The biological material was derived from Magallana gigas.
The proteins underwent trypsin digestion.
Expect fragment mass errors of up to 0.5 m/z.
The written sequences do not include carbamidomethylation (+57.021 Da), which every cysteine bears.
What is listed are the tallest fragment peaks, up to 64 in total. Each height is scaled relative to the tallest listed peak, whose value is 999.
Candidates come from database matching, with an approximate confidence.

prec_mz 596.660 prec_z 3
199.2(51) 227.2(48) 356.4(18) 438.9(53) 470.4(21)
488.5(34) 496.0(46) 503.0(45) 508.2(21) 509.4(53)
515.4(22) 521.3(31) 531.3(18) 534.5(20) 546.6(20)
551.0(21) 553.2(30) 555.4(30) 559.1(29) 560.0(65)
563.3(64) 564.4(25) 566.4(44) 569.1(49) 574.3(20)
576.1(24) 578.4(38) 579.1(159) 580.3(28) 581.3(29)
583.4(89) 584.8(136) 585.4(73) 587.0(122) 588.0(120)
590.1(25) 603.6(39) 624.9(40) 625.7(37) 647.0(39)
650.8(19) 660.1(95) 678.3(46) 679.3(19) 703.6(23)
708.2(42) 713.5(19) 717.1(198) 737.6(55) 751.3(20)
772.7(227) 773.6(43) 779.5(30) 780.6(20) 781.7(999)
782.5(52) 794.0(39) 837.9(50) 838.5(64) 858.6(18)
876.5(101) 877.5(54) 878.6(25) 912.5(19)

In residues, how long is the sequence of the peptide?
Residue count: 15.

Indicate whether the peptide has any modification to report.
No modification to report.

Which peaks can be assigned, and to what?
781.7 y13++
772.7 y13-H2O++
717.1 y12++
876.5 y7
660.1 y11++
583.4 b5
560.0 y9++
563.3 y4
877.5 y7 M+1
438.9 y7++
199.2 a2
227.2 b2
566.4 b5-NH3
779.5 y6
564.4 y4 M+1
470.4 b4
912.5 b8

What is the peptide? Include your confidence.
LLENLSNKPTDFQIR
Match probability: 99%

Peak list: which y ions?
y4, y6, y7, y9, y11, y12 and y13.

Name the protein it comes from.
C2 domain-containing protein (A0A8W8J0S9), residues 202 to 216; the same sequence is also encoded elsewhere (other genes: 3).